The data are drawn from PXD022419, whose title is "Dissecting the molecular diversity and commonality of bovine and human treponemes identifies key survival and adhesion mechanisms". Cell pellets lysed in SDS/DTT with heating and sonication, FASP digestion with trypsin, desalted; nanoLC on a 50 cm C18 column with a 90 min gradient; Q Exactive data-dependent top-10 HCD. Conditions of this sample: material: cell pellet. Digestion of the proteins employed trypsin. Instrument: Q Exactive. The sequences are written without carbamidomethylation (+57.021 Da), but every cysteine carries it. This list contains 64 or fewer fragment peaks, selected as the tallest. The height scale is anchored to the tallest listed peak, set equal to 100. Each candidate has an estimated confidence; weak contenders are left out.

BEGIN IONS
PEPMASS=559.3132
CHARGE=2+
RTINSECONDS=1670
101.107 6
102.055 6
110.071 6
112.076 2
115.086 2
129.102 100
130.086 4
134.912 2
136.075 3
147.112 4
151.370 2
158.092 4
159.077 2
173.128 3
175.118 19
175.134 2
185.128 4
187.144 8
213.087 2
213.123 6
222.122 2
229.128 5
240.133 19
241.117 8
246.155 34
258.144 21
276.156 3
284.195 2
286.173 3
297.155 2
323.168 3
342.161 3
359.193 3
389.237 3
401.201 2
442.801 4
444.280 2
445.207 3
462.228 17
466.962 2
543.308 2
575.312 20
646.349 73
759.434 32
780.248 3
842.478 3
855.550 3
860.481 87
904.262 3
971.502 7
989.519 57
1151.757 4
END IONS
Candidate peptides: {"KETIAISEAR": 0.99}
Modified residues: none | Theoretical neutral mass: 1116.6139 Da | Cleavages seen: 8 of 9 | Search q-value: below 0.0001 | From protein: Small ribosomal subunit protein uS2 (rpsB, A0AA87TEF1)
Matched peaks: a1+ = 101.11, imm. E = 102.06, y1-NH3+ = 158.09, y1+ = 175.12, internal IA = 185.13, y2-NH3+ = 229.13, b2-H2O+ = 240.13, b2-NH3+ = 241.12, y2+ = 246.16, b2+ = 258.14, internal TIA = 286.17, b3-NH3+ = 342.16, b3+ = 359.19, internal AISE = 401.20, y4-NH3+ = 445.21, y4+ = 462.23, b5+ = 543.31, y5+ = 575.31, y6+ = 646.35, y7+ = 759.43, y8-H2O+ = 842.48, y8+ = 860.48, y9-H2O+ = 971.50, y9+ = 989.52